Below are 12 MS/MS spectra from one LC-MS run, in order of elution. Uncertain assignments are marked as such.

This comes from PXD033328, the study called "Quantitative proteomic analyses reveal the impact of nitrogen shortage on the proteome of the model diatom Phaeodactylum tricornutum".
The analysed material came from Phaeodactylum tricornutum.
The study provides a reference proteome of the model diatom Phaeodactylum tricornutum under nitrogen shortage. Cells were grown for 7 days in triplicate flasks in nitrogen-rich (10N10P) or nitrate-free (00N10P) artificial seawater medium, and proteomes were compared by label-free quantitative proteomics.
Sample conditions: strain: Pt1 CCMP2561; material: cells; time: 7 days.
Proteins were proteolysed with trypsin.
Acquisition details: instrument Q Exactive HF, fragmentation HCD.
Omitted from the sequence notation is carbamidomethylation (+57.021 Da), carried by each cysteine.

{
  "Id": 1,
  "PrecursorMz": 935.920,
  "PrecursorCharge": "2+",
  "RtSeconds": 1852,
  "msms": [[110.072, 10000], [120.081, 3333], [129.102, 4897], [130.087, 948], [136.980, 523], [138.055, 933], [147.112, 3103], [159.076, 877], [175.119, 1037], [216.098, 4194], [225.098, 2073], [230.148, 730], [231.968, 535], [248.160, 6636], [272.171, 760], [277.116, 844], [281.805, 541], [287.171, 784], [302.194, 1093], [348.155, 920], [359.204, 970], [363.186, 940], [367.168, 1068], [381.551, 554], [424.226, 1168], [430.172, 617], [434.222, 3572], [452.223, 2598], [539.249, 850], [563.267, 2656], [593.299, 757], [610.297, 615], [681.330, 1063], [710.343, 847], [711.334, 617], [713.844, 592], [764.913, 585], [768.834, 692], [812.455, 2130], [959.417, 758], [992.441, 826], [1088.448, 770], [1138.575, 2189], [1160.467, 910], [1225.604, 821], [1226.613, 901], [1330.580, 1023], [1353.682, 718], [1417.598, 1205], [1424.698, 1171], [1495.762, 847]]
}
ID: SAGVHSAAYDEAFEADTK isolated at M+2 - 99%
Modifications: none
Molecular formula: C80H117N21O31
What each peak is: immonium H 110.072; immonium F 120.081; y1-H2O 129.102; y1-NH3 130.087; y1 147.112; b2 159.076; b3 216.098; HS internal 225.098; y2-H2O 230.148; y2 248.160; FE internal 277.116; EAF internal 348.155; y3 363.186; a5 424.226; y4 434.222; b5 452.223; b6 539.249; y5 563.267; b7 610.297; b8 681.330; y6 710.343; y14-H2O²⁺ 768.834; b10 959.417; b11 1088.448; y12 1330.580; y13 1417.598

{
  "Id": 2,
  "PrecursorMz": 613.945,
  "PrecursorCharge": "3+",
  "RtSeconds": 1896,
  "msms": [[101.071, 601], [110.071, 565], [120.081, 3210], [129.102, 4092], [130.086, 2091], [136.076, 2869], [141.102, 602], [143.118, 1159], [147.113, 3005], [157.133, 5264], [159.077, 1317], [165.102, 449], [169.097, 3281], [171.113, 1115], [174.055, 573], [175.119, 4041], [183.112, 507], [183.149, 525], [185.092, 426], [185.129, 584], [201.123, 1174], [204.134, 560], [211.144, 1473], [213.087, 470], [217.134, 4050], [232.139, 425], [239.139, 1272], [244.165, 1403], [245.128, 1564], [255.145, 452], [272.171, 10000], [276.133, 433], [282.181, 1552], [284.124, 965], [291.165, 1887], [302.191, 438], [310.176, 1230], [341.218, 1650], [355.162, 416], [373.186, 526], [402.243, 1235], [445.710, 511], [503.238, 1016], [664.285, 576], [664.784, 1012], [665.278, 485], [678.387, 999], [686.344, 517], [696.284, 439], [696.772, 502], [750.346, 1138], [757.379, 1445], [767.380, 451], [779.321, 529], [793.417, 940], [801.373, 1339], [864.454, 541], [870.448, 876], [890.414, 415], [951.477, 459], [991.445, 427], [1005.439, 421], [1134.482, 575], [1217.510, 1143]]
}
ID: ALPFQM[Oxidation]EDACRPDSGK isolated at M+2 - 90% / ALPFQ[Deamidated]M[Oxidation]EDACRPDSGK isolated at M+1 - 10%
Modifications: oxidation on M6
Molecular formula: C76H120N22O27S2
What each peak is under the best match: immonium Q 101.071; immonium F 120.081; y1-H2O 129.102; y1-NH3 130.086; y1 147.113; a2 157.133; b2 185.129; y2 204.134; b3 282.181; y3 291.165; PFQ internal 373.186; y8²⁺ 445.710; y12-H2O²⁺ 696.284; y12-NH3²⁺ 696.772; y7-H2O 801.373; y8 890.414; y9 1005.439; y10 1134.482

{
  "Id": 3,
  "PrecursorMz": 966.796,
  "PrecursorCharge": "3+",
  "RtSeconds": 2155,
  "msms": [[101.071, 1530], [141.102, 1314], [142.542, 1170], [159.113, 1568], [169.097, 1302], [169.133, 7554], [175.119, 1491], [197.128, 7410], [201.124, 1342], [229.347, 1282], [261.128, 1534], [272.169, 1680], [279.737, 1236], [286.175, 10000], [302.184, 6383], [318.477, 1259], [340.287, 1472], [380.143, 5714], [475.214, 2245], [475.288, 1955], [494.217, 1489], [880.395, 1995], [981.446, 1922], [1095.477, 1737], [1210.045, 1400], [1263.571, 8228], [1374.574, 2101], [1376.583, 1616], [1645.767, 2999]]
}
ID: SVVTNTESNQAM[Oxidation]LIQPANTGGSTTSNEK isolated at M+3 - 55%
What each peak is: immonium Q 101.071; a2 159.113; b2-H2O 169.097; b3 286.175; y9 880.395; y10 981.446; y11 1095.477; y13 1263.571

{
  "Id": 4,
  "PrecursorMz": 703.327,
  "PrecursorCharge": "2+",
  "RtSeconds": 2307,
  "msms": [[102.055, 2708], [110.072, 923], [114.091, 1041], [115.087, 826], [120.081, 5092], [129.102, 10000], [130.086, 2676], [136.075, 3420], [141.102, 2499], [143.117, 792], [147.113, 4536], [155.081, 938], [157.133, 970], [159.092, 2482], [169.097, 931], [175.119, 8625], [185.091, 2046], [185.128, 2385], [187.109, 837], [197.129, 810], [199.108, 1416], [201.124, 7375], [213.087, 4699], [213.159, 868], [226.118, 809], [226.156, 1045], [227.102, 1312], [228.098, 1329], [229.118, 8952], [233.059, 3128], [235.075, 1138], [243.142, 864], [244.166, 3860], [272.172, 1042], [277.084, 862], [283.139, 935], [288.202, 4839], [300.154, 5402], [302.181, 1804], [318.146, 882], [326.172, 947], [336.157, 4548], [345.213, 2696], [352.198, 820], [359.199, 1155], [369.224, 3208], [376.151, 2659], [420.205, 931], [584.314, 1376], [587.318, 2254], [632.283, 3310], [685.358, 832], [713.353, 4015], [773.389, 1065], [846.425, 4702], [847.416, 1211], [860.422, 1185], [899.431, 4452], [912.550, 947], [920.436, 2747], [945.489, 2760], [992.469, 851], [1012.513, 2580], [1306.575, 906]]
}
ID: GSTM[Oxidation]LWETNPPR isolated at M+1 - 90%
Modifications: oxidation on M4
Molecular formula: C60H93N17O20S
What each peak is: immonium E 102.055; immonium W 159.092; y1 175.119; b3-H2O 228.098; y2 272.172; y3-NH3 352.198; y3 369.224; y5 584.314; y6 713.353; y7 899.431; y8 1012.513

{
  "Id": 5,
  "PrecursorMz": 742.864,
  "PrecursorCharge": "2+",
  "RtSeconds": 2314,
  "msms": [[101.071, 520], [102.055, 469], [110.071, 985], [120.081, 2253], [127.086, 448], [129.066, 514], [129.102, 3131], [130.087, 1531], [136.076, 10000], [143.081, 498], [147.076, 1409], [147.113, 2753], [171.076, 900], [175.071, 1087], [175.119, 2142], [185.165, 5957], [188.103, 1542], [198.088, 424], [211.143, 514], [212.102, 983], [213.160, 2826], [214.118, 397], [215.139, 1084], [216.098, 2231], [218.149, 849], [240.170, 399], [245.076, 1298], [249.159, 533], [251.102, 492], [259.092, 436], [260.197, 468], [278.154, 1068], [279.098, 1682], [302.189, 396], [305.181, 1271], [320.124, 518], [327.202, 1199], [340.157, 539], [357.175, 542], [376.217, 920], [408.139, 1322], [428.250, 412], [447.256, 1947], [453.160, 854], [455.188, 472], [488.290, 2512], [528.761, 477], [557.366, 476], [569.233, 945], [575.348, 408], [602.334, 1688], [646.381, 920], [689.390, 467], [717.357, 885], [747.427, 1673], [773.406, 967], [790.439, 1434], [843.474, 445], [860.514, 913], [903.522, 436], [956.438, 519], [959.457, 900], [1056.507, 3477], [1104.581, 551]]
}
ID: SSYDELTAK[Carbamyl]AASAK - 75%
What each peak is: immonium E 102.055; y1-H2O 129.102; y1-NH3 130.087; immonium Y 136.076; a2 147.076; y1 147.113; b2 175.071; y2 218.149; y3 305.181; b3-H2O 320.124; y4 376.217; YDE internal 408.139; y5 447.256; b4 453.160; y7 689.390; y8-NH3 773.406; y8 790.439; y9 903.522

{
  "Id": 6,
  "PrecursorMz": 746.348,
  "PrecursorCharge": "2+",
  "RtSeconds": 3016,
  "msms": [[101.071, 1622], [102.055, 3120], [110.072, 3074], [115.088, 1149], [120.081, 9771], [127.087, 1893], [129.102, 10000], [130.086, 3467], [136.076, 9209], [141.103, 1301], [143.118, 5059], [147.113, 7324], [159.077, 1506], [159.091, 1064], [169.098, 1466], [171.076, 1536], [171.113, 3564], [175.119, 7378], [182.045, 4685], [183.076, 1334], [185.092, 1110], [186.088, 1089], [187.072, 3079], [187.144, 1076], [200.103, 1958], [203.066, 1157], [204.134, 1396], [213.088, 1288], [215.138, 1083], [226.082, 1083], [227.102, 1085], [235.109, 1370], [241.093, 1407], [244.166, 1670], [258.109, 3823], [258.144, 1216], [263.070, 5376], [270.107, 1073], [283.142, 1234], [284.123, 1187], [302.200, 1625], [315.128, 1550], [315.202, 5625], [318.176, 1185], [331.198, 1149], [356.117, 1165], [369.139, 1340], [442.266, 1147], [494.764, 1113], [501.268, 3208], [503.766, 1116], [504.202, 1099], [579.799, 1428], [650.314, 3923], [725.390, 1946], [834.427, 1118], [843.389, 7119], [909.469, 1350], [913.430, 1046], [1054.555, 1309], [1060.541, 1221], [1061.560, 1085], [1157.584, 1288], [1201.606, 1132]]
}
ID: DM[Oxidation]APPEGSIFDPAK isolated at M+1 - 75%
What each peak is: immonium E 102.055; immonium F 120.081; y1-H2O 129.102; y1-NH3 130.086; y1 147.113; GSI internal 258.144; b2 263.070; b3-CH4SO 270.107; PEG internal 284.123; y3 315.202; y8 834.427; y10 1060.541; y11 1157.584

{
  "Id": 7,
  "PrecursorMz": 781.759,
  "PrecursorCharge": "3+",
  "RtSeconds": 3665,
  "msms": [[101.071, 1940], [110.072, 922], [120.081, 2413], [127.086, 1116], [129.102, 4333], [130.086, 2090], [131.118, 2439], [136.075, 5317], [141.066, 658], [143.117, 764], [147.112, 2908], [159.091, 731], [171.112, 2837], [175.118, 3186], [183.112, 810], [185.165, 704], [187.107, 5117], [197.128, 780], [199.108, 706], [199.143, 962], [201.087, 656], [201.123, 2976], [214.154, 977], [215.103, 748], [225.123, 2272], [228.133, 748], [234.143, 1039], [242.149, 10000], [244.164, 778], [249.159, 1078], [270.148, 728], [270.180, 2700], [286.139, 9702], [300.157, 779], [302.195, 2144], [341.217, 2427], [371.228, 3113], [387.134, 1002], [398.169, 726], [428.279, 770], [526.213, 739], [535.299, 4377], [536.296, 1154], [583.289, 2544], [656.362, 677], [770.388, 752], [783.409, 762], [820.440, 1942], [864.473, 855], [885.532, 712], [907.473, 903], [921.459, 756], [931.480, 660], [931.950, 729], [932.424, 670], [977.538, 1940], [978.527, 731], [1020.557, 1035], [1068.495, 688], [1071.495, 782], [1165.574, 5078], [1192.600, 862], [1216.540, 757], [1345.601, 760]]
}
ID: LQVVAVEPTESAVLSGGK[Carbamyl]PGPHK - 40%
What each peak is: immonium Q 101.071; immonium H 110.072; y1-H2O 129.102; y1-NH3 130.086; y1 147.112; a2 214.154; b2-NH3 225.123; b2 242.149; VVA internal 270.180; AVE internal 300.157; b3 341.217; SAVL internal 371.228; y5 535.299; y8 820.440; y9 907.473; y10 1020.557

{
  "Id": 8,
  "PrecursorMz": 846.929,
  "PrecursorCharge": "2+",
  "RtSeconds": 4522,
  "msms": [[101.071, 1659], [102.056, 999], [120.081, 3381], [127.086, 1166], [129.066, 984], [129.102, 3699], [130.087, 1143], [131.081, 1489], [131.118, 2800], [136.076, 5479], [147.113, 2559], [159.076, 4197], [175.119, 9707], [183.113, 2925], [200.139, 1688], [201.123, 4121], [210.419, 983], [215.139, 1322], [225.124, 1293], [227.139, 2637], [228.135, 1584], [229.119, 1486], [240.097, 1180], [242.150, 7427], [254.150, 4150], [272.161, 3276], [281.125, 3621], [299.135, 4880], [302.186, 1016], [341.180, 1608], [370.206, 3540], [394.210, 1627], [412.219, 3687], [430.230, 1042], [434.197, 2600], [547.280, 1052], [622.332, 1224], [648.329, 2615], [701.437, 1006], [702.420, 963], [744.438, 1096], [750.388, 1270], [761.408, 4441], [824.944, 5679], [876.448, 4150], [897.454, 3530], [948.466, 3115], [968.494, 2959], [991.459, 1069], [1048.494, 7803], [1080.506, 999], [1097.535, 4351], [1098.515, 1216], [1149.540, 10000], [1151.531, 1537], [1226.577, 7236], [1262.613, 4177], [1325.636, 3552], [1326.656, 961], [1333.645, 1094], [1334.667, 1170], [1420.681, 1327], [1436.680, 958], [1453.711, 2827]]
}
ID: SALSALTGDDITLGSDR isolated at M+1 - 99%
Modifications: none
Molecular formula: C69H118N20O29
What each peak is: a2 131.081; b2 159.076; y1 175.119; b3-H2O 254.150; b3 272.161; b4-H2O 341.180; b5-H2O 412.219; b5 430.230; y4 434.197; y5 547.280; y6 648.329; y7 761.408; y8 876.448; y9 991.459; y10 1048.494; y11 1149.540; y12 1262.613; y13 1333.645; y14 1420.681

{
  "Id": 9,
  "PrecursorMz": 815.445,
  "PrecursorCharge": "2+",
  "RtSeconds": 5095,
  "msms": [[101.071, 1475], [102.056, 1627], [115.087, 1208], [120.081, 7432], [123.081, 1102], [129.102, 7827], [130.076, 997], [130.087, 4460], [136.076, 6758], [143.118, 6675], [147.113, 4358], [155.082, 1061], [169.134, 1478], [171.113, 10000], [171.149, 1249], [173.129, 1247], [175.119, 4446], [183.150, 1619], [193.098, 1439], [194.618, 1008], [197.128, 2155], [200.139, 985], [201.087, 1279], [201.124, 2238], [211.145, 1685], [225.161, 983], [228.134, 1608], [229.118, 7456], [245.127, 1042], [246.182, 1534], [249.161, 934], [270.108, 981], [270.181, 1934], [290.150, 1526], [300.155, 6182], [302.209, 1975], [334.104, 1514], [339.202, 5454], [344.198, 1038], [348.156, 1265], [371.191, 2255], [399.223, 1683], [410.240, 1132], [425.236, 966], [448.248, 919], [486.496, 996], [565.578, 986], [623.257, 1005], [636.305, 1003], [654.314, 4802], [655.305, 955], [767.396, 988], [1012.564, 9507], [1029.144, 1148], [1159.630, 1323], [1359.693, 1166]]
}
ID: AVVEAFPLQAEDIVK isolated at M+1 - 99%
Modifications: none
Molecular formula: C75H121N17O23
What each peak is: immonium Q 101.071; immonium E 102.056; immonium F 120.081; y1-H2O 129.102; y1-NH3 130.087; a2 143.118; y1 147.113; b2 171.113; y2 246.182; b3 270.181; VEA internal 300.155; PLQ internal 339.202; EAF internal 348.156; b4 399.223; PLQA internal 410.240; y9 1012.564; y10 1159.630; y12 1359.693

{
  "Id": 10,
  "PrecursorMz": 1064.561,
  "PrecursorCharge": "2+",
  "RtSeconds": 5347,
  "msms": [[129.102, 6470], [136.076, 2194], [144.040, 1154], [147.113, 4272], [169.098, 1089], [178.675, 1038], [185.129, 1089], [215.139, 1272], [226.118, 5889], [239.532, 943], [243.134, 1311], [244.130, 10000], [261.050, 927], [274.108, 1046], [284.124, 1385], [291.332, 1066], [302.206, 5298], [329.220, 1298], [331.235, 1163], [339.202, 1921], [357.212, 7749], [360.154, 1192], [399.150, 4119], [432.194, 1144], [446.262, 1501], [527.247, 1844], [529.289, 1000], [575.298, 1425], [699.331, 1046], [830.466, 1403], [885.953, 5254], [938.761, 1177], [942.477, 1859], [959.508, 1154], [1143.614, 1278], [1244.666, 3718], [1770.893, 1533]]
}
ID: DKIPADDKTALEAAIEDAIK isolated at M+1 - 99%
Modifications: none
Molecular formula: C92H155N23O34
What each peak is: y1-H2O 129.102; y1 147.113; PA internal 169.098; AL internal 185.129; LE-CO internal 215.139; b2-H2O 226.118; LE internal 243.134; b2 244.130; PAD internal 284.124; a3 329.220; y3 331.235; b3-H2O 339.202; b3 357.212; PADD internal 399.150; y4 446.262; PADDK internal 527.247; y5 575.298; y8 830.466; y17²⁺ 885.953; y9-NH3 942.477; y9 959.508; y11 1143.614; y12 1244.666; y17 1770.893

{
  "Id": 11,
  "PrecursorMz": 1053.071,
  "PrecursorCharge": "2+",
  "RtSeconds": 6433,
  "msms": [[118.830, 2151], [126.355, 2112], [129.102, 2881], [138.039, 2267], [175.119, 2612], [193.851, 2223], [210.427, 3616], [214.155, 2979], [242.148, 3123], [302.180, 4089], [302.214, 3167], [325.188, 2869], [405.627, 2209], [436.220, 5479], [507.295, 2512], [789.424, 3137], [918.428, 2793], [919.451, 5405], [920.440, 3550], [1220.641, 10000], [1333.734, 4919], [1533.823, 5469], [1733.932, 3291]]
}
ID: QLGATVAEISTLSNELTTVR isolated at M+2 - 90%
Modifications: none
Molecular formula: C89H155N25O33
What each peak is: y1 175.119; a2 214.155; b2 242.148; y11 1220.641; y12 1333.734; y14 1533.823; y16 1733.932

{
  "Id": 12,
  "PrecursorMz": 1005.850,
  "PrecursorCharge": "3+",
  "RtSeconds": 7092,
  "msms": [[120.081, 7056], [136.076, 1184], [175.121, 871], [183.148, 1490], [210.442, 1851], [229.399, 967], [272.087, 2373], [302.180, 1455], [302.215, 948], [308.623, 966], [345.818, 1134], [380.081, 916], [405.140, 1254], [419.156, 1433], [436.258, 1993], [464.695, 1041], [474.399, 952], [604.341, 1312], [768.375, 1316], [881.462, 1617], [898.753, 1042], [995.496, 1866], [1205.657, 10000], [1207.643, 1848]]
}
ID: LALPAPPAAVATDYEDDVPLNLTDLYTR isolated at M+1 - 60%
What each peak is: immonium Y 136.076; y1 175.121; y6 768.375; y7 881.462; y8 995.496; y10 1205.657